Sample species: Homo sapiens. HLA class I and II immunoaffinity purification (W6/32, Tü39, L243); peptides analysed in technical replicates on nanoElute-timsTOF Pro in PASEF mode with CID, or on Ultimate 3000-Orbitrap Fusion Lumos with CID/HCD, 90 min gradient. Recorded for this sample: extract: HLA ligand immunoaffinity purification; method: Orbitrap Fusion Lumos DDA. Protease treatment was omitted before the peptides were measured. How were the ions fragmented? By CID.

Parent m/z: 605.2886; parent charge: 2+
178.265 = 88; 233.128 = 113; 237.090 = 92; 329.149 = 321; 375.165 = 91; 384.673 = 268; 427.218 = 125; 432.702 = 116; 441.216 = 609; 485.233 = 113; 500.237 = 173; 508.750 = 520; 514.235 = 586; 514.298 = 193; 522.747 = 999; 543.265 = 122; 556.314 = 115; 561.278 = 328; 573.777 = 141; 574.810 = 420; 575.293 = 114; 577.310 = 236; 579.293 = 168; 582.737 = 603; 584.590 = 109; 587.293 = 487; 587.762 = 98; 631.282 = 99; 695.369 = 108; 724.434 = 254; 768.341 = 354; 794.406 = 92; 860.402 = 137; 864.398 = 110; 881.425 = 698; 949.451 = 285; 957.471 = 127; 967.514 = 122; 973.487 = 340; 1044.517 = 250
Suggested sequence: PYNQQHLYF - near certain, 99%
Chemical formula: C58H76N14O15 | Monoisotopic mass: 1208.5615 Da | Precursor error: +1.0 ppm | Residues whose order the peaks leave open: P1-Y2
Identified fragments: 329.15: y2; 579.29: y4; 949.45: y7; 375.17: b3; 631.28: b5; 768.34: b6; 384.67: b6^2; 881.43: b7; 441.22: b7^2; 522.75: b8^2; 561.28: y4-H2O; 864.40: b7-NH3; 432.70: b7-NH3^2; 514.24: b8-NH3^2; 233.13: a2